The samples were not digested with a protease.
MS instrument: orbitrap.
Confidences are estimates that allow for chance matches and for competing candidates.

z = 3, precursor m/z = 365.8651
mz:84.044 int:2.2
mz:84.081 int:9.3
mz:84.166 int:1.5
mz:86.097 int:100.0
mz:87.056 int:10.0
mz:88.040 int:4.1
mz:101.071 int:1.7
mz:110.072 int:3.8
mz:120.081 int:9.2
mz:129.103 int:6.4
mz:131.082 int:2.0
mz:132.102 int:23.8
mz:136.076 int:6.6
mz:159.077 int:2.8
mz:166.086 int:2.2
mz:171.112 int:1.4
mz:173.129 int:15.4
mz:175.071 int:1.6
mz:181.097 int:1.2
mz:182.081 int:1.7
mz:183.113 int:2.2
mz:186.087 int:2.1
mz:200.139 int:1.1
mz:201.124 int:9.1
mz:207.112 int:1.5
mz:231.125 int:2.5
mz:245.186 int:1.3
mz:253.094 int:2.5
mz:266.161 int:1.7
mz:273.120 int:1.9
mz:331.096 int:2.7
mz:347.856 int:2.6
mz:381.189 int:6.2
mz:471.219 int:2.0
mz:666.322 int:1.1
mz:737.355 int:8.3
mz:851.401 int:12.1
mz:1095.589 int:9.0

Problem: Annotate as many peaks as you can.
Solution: 132.10 y1 +L, 245.19 y2 +L, 266.16 b2 +KH, 381.19 b3 +D, 666.32 b6 +PTS, 737.36 b7 +A, 851.40 b8 +N, 1095.59 parent, 131.08 int. SA-CO, 159.08 int. SA, 186.09 int. AN, 253.09 int. HD, 273.12 int. SAN, 471.22 int. PTSAN, 84.08 imm K-NH3, 86.10 imm L/I, 87.06 imm N, 88.04 imm D, 110.07 imm H

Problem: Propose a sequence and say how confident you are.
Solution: KHDPTSANLL [99%]

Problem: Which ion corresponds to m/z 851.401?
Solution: The signal at m/z 851.401 is annotated b8: the first 8 residues (KHDPTSAN), charge 1+.